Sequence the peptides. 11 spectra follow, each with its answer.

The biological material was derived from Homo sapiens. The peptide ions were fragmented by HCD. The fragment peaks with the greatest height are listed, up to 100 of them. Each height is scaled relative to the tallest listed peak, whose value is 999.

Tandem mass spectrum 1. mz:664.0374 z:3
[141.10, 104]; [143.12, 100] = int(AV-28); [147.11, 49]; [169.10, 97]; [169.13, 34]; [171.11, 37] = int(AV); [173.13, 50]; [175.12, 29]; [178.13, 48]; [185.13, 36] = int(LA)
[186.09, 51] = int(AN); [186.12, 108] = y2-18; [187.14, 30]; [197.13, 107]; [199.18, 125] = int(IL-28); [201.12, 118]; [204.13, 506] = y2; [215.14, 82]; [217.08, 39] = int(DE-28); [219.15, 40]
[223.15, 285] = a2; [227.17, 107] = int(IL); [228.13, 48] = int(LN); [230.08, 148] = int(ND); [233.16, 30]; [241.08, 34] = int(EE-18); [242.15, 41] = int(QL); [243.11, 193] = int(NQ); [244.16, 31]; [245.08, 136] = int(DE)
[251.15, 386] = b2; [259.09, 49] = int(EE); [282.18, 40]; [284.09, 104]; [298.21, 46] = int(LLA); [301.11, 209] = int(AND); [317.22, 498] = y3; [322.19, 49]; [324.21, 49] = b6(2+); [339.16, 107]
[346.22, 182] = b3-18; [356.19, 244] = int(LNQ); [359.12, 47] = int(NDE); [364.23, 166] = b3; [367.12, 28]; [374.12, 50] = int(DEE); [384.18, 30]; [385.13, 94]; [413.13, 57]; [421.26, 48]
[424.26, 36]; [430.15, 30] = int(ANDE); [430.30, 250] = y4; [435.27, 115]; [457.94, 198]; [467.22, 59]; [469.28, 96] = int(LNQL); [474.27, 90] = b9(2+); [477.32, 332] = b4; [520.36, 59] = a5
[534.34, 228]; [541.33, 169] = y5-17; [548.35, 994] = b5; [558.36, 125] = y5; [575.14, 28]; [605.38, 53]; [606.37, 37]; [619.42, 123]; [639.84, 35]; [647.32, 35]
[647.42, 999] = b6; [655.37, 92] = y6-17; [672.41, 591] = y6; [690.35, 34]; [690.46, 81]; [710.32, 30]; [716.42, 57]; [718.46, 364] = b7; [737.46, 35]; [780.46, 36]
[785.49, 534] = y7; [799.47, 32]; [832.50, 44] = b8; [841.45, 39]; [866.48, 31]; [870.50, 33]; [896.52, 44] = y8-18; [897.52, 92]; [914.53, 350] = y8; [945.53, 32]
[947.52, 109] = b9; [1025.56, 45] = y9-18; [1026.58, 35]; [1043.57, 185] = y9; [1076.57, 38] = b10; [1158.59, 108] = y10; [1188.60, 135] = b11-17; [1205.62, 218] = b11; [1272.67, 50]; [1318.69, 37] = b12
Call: HILLAVANDEELNQLLKG, very high, 99%
Precursor error: +0.4 ppm | Intensity explained: 77% | Order not shown by the fragments: H1-I2, K17-G18

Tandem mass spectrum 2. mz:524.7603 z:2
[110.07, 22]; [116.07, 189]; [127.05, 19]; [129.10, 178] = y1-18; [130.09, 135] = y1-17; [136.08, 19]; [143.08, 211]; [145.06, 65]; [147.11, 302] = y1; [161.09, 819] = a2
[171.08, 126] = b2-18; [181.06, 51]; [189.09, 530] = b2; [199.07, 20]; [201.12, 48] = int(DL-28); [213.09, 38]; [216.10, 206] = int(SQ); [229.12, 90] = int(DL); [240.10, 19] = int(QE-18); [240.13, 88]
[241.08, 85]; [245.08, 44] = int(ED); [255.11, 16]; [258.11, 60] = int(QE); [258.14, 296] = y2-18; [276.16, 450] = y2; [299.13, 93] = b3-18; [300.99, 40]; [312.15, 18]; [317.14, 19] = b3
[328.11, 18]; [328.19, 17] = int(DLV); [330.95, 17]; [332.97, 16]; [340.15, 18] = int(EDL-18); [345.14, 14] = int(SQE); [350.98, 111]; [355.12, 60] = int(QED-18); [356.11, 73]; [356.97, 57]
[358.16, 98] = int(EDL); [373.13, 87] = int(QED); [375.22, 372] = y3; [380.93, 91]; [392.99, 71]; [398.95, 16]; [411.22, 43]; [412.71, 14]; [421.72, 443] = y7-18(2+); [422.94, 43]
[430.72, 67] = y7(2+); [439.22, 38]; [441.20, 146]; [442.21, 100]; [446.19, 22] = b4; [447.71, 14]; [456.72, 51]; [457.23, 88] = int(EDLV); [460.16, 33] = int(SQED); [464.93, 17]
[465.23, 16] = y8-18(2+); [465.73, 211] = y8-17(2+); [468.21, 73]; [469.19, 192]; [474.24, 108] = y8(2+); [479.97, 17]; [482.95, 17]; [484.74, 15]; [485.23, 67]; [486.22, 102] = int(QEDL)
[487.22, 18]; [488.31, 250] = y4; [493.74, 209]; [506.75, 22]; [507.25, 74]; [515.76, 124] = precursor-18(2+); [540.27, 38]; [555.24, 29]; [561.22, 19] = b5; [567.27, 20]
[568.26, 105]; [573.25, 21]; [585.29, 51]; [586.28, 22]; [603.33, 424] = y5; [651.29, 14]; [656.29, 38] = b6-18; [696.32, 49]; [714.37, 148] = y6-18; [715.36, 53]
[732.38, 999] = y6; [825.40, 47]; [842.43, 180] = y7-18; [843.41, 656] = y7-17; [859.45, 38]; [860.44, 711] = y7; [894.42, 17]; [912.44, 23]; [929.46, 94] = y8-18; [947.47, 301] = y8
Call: TSQEDLVEK, very high, 99%
Precursor error: -2.3 ppm | Intensity explained: 75% | Order not shown by the fragments: none

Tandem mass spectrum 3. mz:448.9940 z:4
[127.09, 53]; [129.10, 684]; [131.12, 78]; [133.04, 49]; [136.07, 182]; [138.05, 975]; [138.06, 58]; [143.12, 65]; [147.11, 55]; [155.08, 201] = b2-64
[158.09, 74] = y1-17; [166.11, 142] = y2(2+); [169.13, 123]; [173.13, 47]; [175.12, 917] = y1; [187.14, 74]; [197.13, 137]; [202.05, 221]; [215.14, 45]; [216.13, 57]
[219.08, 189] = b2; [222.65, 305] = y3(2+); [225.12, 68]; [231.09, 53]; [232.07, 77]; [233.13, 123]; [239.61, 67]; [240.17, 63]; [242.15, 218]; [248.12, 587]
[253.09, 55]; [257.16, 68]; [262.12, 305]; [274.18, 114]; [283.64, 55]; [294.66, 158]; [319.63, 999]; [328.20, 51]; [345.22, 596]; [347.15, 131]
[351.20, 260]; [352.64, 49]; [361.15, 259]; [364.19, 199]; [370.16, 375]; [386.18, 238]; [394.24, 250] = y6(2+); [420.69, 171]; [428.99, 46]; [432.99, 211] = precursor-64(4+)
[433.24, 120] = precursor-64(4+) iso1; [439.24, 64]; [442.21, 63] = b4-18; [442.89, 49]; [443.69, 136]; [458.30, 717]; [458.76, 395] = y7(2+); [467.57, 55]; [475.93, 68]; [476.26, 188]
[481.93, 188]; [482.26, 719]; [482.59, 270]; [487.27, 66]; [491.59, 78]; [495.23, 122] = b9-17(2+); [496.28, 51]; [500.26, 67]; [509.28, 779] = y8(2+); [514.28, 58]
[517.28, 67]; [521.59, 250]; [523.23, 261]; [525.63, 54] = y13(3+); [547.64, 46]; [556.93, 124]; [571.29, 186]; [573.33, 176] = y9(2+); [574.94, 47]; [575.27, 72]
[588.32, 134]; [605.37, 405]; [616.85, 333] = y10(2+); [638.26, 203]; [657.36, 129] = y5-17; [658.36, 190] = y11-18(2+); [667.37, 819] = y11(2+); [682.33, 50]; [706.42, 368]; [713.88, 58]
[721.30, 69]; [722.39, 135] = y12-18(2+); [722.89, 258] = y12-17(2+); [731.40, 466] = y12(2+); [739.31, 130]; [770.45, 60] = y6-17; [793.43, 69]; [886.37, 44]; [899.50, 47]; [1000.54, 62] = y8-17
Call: AM(ox)IQTSKTEITELRR, very high, 99%
Precursor error: -2.4 ppm | Intensity explained: 32% | Order not shown by the fragments: A1-M2, I10-E12

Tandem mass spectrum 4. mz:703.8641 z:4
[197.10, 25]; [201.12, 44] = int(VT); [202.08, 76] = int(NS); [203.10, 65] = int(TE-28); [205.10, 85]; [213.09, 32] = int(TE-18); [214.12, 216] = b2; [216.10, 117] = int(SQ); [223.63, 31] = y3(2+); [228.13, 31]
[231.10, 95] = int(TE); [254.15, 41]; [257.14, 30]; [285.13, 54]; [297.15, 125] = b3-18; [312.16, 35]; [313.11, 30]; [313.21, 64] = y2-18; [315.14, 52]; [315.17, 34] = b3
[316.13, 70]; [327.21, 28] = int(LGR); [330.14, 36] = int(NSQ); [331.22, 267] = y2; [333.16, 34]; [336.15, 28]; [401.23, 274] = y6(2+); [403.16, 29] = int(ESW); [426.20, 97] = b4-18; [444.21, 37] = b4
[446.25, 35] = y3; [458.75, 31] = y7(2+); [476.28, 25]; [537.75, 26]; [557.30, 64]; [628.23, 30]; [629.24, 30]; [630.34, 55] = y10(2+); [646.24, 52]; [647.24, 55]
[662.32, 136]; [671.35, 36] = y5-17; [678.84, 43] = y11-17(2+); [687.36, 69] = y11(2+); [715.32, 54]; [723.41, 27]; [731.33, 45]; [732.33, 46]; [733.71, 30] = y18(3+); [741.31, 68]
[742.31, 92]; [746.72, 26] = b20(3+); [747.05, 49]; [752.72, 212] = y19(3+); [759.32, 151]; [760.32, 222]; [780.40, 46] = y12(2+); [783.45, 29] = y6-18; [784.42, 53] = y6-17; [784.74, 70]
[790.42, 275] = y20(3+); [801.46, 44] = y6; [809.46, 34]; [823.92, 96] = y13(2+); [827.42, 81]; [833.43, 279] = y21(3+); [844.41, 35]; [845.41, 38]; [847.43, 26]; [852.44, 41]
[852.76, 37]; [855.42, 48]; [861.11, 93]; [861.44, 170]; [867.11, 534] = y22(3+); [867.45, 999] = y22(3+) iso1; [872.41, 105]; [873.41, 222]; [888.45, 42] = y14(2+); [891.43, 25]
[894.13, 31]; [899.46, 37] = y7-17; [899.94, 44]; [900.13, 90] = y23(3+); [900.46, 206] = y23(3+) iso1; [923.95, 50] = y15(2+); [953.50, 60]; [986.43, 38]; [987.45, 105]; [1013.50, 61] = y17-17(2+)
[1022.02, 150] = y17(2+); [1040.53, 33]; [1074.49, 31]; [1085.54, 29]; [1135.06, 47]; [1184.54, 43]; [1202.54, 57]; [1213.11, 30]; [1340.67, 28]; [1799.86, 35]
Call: (carb)-AVTELGRPVAESWNSQKDILEDRR, very high, 99%
Precursor error: +0.3 ppm | Intensity explained: 61% | Order not shown by the fragments: P8-V9, S15-K17

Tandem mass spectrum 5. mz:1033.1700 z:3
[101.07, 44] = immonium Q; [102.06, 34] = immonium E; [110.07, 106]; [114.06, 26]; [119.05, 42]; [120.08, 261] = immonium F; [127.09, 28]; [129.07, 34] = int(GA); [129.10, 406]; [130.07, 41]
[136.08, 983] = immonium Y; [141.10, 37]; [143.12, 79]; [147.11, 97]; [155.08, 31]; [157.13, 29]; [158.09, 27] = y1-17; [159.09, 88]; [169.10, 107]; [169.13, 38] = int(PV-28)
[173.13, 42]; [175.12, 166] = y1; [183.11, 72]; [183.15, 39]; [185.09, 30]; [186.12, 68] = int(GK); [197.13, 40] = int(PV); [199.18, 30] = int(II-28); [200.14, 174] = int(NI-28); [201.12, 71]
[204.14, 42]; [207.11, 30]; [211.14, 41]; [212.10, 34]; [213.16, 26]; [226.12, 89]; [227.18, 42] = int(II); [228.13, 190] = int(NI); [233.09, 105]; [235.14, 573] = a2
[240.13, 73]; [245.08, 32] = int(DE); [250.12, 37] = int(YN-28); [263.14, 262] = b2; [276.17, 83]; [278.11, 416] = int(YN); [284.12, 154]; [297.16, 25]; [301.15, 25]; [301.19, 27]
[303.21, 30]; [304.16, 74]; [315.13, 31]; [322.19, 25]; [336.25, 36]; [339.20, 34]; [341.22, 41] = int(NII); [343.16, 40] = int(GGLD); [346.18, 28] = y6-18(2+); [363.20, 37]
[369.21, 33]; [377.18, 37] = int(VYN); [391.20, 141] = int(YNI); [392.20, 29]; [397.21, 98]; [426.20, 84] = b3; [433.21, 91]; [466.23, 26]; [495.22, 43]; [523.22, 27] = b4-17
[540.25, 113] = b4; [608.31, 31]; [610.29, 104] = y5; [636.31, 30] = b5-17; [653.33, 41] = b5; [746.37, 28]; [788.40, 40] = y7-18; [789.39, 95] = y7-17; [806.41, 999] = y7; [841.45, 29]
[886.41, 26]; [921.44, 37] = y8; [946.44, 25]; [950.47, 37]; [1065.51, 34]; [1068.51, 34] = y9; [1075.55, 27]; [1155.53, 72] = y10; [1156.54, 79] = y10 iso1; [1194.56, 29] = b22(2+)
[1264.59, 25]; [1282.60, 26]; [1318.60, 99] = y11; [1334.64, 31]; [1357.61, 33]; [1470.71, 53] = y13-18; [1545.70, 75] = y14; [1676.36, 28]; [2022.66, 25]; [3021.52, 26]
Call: YVYNIIGGLDEEGKGAVYSFDPVGSYQR picked at isotope +1, high, 90%
Intensity explained: 65% | Order not shown by the fragments: Y1-V2, I6-K14, G15-V17, G24-Q27

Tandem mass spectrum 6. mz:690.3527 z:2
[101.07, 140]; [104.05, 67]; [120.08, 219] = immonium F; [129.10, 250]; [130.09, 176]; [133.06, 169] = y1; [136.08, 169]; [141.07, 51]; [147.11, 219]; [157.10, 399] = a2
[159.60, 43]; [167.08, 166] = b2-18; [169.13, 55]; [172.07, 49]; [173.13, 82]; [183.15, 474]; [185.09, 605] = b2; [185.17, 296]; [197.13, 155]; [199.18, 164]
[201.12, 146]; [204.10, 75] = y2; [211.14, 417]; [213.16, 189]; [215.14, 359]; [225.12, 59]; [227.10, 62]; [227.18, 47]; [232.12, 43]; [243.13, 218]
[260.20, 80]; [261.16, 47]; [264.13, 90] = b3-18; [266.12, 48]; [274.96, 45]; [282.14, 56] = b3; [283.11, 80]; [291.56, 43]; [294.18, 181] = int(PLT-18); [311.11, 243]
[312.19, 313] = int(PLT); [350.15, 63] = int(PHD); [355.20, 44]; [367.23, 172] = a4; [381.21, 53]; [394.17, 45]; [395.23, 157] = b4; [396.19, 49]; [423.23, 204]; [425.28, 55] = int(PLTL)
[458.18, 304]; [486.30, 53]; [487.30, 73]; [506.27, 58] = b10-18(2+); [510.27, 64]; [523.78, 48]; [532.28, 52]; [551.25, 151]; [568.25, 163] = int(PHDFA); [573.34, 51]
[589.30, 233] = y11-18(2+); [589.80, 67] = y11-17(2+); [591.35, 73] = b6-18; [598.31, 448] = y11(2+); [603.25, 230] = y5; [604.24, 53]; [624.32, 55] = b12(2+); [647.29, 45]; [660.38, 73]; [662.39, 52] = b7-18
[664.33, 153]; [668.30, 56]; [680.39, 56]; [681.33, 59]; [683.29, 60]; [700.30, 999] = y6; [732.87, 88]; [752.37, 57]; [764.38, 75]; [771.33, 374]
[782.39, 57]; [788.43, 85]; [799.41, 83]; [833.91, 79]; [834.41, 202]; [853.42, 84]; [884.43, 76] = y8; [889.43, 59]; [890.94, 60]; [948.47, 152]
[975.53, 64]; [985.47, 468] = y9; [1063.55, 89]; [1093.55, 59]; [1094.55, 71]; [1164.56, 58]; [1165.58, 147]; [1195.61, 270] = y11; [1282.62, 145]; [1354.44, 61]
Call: PSPLTLAPHDFAN, very high, 99%
Precursor error: +2.0 ppm | Intensity explained: 41% | Order not shown by the fragments: P1-S2, L6-A7, H9-F11

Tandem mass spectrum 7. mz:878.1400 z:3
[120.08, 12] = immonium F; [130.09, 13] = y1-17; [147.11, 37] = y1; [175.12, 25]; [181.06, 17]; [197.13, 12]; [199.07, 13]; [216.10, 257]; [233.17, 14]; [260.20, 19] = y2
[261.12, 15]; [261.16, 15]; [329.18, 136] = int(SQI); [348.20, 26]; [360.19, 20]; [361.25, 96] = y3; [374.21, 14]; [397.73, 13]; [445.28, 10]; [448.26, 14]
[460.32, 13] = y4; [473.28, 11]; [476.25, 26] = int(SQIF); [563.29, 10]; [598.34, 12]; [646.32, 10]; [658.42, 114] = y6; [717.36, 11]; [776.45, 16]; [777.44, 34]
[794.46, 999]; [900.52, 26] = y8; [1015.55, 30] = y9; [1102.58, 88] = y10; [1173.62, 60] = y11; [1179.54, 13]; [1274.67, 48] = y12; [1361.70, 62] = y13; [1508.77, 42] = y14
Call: (ac)-TVVPTKKSQIFSTASDNQPTVTIK, high, 90%
Precursor error: -5.2 ppm | Intensity explained: 34% | Order not shown by the fragments: T1-I10, N17-Q18, P19-T20

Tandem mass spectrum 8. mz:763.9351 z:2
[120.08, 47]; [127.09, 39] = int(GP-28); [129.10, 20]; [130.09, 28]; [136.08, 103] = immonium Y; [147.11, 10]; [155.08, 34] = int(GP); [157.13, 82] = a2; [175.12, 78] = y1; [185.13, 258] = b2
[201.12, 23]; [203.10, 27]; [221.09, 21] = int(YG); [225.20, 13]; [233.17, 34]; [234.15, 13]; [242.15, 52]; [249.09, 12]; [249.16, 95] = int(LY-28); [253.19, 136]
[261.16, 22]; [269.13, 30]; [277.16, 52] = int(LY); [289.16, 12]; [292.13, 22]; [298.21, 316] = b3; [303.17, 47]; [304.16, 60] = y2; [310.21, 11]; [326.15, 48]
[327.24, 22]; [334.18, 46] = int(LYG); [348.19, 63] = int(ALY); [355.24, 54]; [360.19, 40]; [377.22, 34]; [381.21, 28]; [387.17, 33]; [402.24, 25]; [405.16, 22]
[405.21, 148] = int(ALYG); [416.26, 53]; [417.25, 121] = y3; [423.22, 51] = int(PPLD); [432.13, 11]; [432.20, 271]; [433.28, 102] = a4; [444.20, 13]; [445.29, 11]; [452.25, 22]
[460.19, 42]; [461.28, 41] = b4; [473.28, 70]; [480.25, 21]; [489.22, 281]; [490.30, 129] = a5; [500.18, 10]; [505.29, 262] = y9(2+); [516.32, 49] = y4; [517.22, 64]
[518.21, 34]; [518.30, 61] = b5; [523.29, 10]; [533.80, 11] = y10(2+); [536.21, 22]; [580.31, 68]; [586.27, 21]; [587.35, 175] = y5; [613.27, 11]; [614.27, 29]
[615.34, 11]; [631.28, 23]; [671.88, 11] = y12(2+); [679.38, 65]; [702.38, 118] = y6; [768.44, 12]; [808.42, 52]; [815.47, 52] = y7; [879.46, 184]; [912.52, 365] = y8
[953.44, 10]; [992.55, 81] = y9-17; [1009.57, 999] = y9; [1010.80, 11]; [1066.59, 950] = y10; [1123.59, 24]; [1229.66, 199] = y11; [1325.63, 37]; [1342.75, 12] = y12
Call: LALYGPPLDAVLER, very high, 99%
Precursor error: +3.4 ppm | Intensity explained: 69% | Order not shown by the fragments: L1-A2

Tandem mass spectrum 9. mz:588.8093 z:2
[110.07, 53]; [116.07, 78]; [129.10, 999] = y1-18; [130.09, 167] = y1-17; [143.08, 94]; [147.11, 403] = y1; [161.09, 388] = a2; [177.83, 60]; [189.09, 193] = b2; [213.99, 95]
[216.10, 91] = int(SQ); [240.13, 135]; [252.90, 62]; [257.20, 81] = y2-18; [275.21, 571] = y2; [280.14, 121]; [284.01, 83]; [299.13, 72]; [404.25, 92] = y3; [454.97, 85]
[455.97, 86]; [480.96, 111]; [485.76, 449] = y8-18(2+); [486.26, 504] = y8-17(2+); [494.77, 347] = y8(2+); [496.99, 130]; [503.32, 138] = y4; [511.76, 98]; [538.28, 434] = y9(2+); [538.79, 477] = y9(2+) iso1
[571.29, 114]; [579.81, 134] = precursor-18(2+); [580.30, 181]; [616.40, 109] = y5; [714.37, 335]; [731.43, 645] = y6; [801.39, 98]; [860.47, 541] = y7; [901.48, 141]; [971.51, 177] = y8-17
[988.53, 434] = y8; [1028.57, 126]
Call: TSQEDLVEKK, very high, 99%
Precursor error: +0.6 ppm | Intensity explained: 76% | Order not shown by the fragments: none

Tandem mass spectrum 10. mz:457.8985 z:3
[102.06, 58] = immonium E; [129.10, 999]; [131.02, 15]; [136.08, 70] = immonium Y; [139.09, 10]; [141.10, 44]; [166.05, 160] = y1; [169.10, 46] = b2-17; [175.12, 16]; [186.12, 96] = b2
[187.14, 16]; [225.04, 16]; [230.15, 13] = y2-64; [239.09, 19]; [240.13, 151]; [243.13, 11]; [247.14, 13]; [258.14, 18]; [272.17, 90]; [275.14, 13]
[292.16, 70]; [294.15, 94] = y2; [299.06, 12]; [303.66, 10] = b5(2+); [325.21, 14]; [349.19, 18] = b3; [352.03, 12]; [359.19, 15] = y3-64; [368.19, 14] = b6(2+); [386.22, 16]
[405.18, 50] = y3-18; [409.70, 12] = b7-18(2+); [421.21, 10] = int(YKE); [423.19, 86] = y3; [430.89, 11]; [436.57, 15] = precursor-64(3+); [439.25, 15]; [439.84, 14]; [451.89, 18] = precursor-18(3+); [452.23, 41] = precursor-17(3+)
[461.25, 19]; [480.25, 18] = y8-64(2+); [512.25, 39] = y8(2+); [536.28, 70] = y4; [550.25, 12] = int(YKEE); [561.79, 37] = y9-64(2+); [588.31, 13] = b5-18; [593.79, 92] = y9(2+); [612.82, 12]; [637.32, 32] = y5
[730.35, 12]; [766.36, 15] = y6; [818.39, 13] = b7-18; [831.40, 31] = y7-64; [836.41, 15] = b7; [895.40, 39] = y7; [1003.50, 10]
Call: GKYKEETIEKM(ox), very high, 99%
Precursor error: -1.1 ppm | Intensity explained: 43% | Order not shown by the fragments: G1-K2

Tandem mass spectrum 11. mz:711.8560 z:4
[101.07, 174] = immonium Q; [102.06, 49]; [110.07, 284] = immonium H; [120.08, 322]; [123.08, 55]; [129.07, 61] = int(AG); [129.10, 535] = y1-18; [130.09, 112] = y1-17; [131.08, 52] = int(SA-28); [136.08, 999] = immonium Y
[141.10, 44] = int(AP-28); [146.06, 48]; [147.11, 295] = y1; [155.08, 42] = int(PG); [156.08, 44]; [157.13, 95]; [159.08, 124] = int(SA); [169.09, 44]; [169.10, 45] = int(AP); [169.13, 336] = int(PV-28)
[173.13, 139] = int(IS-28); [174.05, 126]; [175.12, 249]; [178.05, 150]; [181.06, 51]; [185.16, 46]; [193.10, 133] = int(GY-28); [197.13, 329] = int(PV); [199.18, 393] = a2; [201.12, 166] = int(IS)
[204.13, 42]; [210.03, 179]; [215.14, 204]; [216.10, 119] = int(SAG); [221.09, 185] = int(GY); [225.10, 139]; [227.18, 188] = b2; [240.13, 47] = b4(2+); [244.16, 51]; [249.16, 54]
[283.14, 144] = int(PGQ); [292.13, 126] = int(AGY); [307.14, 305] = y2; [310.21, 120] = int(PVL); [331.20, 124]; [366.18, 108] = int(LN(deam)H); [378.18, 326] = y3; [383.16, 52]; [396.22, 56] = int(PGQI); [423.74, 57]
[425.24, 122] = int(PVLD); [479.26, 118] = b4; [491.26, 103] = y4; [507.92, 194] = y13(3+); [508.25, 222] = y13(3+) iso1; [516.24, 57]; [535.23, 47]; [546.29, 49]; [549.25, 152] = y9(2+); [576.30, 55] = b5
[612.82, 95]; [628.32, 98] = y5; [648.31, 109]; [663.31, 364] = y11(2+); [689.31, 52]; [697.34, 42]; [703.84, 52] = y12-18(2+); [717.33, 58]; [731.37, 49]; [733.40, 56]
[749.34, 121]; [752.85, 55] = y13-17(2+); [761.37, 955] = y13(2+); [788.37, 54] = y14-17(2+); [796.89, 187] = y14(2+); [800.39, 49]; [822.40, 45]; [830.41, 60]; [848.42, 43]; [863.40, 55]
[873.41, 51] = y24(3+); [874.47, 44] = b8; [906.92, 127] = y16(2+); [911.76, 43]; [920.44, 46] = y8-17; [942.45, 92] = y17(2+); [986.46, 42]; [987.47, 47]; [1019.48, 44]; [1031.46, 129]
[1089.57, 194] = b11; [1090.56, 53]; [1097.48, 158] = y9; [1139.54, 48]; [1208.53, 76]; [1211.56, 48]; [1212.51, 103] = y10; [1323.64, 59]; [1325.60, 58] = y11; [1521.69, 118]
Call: ILN(deam)HPGQISAGYAPVLDC(cam)HTAHIAC(cam)K, very high, 98%
Precursor error: +3.6 ppm | Intensity explained: 71% | Order not shown by the fragments: N3-H4, G6-I8, P14-V15, C18-A21